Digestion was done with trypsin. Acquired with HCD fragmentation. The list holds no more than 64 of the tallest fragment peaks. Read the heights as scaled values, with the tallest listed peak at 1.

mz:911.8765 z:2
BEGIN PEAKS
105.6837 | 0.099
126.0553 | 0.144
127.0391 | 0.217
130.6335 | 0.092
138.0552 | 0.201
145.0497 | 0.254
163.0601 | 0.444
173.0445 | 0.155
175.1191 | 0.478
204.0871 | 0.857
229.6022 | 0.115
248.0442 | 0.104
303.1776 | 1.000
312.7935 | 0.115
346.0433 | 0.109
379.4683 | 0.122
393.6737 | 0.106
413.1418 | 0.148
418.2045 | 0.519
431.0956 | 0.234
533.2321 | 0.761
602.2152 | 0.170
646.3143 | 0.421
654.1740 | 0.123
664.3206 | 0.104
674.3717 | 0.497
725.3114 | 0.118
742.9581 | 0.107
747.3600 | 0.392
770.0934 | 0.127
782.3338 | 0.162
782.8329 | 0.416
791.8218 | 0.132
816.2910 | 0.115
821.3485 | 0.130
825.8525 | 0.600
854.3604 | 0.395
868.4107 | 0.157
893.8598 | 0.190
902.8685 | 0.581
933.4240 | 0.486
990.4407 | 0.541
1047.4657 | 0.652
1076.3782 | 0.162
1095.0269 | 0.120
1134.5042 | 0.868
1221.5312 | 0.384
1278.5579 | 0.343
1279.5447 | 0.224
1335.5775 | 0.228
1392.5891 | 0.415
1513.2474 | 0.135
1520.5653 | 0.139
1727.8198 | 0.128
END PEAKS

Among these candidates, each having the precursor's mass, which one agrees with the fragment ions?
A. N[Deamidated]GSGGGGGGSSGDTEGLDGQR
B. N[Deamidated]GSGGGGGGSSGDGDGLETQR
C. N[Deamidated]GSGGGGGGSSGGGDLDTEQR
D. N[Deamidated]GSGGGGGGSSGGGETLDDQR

Option: D; peptide: N[Deamidated]GSGGGGGGSSGGGETLDDQR. Totals of matched b and y ions: 15 for A, 15 for B, 16 for C and 21 for D.

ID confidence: 99%
Peak labels:
* 175.12 = y1
* 303.18 = y2
* 413.14 = b6-H2O
* 418.20 = y3
* 533.23 = y4
* 602.22 = b9
* 646.31 = y5
* 725.31 = y16++
* 747.36 = y6
* 782.33 = y18++
* 825.85 = y19++
* 854.36 = y20++
* 902.87 = precursor-H2O++
* 933.42 = y8
* 990.44 = y9
* 1047.47 = y10
* 1076.38 = b15
* 1134.50 = y11
* 1221.53 = y12
* 1278.56 = y13
* 1335.58 = y14
* 1392.59 = y15
* 1520.57 = b19